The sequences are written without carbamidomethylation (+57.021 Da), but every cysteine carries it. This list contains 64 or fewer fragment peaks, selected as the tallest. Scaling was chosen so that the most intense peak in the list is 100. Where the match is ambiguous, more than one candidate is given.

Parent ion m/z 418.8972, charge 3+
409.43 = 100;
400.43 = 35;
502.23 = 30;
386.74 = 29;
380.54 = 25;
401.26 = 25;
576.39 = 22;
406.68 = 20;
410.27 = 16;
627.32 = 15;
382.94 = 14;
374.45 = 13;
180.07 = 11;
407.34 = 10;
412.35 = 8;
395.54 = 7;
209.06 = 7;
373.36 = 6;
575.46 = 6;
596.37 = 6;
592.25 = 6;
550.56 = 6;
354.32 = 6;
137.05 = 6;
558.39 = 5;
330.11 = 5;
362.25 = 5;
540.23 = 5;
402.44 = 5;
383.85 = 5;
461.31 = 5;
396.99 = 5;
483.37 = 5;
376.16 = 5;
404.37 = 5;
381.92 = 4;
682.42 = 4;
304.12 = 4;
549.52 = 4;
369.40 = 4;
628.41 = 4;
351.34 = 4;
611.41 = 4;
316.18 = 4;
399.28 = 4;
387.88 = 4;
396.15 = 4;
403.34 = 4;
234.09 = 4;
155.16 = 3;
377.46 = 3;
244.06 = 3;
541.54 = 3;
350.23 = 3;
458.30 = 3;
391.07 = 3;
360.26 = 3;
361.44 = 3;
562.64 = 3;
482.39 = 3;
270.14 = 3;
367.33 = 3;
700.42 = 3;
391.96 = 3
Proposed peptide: DK[Label:13C(6)15N(2)]AQAHIEAGAK[Label:13C(6)15N(2)] (prob. 0.99)
Modified residues: a heavy SILAC label on K2 and a heavy SILAC label on K12 | Calculated monoisotopic mass: 1253.6699 Da | Error: -0.1 ppm | Bonds covered: 6 of 11 | Neutral mass: 1253.670 Da | Order not shown by the fragments: A3-H6, A9-A11
Labelled peaks: 155.16 is y1, 354.32 is y4, 483.37 is y5, 596.37 is y6, 502.23 is y10 2+, 380.54 is y11 3+, 386.74 is b7 2+

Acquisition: Material from Staphylococcus aureus subsp. aureus str. Newman was analysed. Cleaved with trypsin. Method used for fragmentation: CID. Fragment masses are of low resolution, good to about 0.5 m/z.